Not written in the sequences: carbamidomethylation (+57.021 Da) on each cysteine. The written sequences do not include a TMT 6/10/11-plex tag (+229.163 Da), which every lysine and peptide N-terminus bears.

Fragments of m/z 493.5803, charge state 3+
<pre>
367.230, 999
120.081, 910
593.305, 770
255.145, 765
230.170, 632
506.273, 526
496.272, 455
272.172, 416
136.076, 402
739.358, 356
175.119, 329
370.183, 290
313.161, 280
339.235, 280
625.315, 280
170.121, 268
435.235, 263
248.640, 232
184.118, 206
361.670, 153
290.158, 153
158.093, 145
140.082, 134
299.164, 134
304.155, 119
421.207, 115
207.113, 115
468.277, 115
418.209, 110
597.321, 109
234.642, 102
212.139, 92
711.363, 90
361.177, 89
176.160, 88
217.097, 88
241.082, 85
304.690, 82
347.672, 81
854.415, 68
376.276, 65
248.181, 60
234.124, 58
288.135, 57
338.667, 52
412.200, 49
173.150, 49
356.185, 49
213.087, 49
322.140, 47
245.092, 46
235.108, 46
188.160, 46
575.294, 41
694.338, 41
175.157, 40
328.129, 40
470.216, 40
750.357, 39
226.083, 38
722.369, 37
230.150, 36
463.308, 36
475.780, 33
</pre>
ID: HEENFSAYPR [near certain, 99%]
Mods: only the fixed ones | Molecular formula: C63[13C]4H96N17[15N]O20 | Theoretical neutral mass: 1477.7153 Da | Error: +2.6 ppm | Matched intensity: 81% | Cleavages seen: 9 of 9 | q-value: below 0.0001 | Protein: Interleukin-33 (Il33, Q8BVZ5) | Residues: 78-87 | Species: Mus musculus | Order taken from the database: none
Marked peaks: imm F (120.081), imm Y (136.076), y1-NH3 (158.093), y1 (175.119), b1²⁺ (184.118), int(FS-CO) (207.113), int(FS-H2O) (217.097), tag ion (230.170), int(FS) (235.108), b2²⁺ (248.640), y2-NH3 (255.145), y2 (272.172), b3-H2O²⁺ (304.155), b3²⁺ (313.161), int(SAY) (322.140), a1 (339.235), b4-H2O²⁺ (361.177), b4-NH3²⁺ (361.670), b1 (367.230), b4²⁺ (370.183), y3-NH3 (418.209), y3 (435.235), a2 (468.277), b2 (496.272), y4 (506.273), y5-H2O (575.294), y5 (593.305), a3 (597.321), b3 (625.315), a4 (711.363), y6-H2O (722.369), b4 (739.358), y7 (854.415)

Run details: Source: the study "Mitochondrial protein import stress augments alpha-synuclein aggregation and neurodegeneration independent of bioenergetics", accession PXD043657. The sample derives from Mus musculus. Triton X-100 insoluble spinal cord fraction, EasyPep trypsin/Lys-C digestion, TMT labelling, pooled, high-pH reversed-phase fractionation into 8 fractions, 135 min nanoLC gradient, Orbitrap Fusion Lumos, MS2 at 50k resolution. Sample details: material: spinal cord, Triton X-100 insoluble fraction; extract: 0.5% Triton X-100 insoluble fraction. Proteins were digested with trypsin. Analysis was carried out on Orbitrap Fusion Lumos.